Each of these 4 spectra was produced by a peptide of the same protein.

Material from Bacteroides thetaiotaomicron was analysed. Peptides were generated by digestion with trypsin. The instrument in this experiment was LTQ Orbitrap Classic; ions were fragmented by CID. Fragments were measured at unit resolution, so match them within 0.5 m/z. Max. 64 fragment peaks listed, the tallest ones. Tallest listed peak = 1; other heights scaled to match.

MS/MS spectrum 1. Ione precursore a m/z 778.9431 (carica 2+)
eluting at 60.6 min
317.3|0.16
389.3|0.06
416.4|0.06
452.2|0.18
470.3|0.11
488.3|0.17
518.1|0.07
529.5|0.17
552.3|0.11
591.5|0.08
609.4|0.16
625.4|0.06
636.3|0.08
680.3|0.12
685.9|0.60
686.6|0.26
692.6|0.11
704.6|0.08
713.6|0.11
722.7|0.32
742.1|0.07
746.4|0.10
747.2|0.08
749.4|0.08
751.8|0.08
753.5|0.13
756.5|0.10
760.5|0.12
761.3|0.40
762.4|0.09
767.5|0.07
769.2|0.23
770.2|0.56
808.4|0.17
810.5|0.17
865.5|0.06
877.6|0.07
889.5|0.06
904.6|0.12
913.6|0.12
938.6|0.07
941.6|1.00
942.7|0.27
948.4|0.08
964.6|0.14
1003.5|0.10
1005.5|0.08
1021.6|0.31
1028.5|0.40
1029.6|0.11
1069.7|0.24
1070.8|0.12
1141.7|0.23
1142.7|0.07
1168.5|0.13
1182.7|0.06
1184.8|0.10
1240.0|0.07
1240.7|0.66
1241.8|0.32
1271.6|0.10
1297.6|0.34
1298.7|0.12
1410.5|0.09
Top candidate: GESTLKPSIDLVGKI, probable, 90%
Ions assigned:
- y3, 317.3
- y4, 416.4
- b5-H2O, 470.3
- b5, 488.3
- y5, 529.5
- y13 2+, 685.9
- b7 or b14 2+, 713.6
- precursor-H2O 2+, 770.2
- b9, 913.6
- y9, 941.6
- y9 M+1, 942.7
- b10, 1028.5
- b10 M+1, 1029.6
- y10, 1069.7
- y10 M+1, 1070.8
- b11, 1141.7
- b11 M+1, 1142.7
- y11, 1182.7
- b12, 1240.7
- b12 M+1, 1241.8
- b13, 1297.6
- b13 M+1, 1298.7

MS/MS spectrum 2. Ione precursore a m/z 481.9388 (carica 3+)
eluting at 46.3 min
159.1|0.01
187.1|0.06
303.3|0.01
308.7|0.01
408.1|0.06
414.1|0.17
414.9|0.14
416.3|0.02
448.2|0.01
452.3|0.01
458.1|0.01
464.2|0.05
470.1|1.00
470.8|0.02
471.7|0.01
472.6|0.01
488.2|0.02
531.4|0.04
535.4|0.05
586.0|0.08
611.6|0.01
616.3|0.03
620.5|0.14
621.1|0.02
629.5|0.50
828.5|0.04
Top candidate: GESTLKPSIDLVGK, confident, 99%
Ions assigned:
- b2, 187.1
- y4, 416.3
- y5, 531.4
- y10 2+, 535.4
- y11 2+, 586.0
- b6, 616.3
- y12-H2O 2+, 620.5
- y12 2+, 629.5
- y8, 828.5

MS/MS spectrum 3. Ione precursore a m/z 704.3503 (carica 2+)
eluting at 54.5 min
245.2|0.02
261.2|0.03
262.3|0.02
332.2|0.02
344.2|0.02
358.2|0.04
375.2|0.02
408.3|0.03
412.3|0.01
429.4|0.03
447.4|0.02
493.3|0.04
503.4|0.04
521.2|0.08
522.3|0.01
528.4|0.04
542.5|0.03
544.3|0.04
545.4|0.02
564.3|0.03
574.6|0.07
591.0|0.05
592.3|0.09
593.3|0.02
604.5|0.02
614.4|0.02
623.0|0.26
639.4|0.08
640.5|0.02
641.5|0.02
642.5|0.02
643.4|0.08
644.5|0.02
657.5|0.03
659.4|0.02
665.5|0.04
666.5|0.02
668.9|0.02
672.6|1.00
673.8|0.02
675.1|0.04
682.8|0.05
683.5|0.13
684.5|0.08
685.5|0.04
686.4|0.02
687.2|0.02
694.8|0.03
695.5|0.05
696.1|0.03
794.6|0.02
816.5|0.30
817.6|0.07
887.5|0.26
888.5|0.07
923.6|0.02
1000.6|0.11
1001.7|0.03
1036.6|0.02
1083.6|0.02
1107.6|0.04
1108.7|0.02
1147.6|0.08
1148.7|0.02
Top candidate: YPM(ox)LADPTGALSR, confident, 99%
Ions assigned:
- b2, 261.2
- y3-NH3, 358.2
- b3, 408.3
- y4-NH3, 429.4
- a4, 493.3
- b4, 521.2
- b4 M+1, 522.3
- a5, 564.3
- b5, 592.3
- b5 M+1, 593.3
- y12 2+, 623.0
- y7-H2O, 683.5
- precursor-H2O 2+, 695.5
- y8, 816.5
- y8 M+1, 817.6
- y9, 887.5
- y9 M+1, 888.5
- y10, 1000.6
- y10 M+1, 1001.7
- y11, 1147.6
- y11 M+1, 1148.7

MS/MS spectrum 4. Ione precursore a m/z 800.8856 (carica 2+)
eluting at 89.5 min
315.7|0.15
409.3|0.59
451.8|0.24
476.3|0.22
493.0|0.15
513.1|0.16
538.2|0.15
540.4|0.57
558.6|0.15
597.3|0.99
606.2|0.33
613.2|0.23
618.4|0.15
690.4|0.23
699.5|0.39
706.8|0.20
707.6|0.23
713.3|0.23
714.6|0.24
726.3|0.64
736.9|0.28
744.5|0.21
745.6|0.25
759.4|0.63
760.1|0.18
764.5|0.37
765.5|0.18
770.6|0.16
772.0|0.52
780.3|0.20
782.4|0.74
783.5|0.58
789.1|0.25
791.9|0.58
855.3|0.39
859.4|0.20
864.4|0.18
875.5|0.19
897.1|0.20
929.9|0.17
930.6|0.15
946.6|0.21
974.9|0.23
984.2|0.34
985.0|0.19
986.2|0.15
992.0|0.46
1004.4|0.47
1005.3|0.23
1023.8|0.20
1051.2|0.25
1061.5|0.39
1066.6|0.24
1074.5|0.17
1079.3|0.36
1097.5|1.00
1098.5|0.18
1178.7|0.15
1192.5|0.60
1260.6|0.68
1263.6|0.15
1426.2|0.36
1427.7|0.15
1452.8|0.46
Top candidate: ALGVYIEEEGMAYR, confident, 99%
Ions assigned:
- y3, 409.3
- a5, 476.3
- y8 2+, 493.0
- y4, 540.4
- y5, 597.3
- y6, 726.3
- precursor-H2O 2+, 791.9
- y7, 855.3
- b8, 875.5
- y8, 984.2
- b9, 1004.4
- b9 M+1, 1005.3
- b10, 1061.5
- y9, 1097.5
- y9 M+1, 1098.5
- b11, 1192.5
- y10, 1260.6
- b12, 1263.6

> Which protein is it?
Alkyl hydroperoxide reductase C (ahpC, A0A6I0SCN1).

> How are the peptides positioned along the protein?
YPMLADPTGALSR (95-107), ALGVYIEEEGMAYR (108-121), GESTLKPSIDLVGK (174-187), GESTLKPSIDLVGKI (174-188).

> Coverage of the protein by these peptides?
22% coverage, from 42 of 188 residues.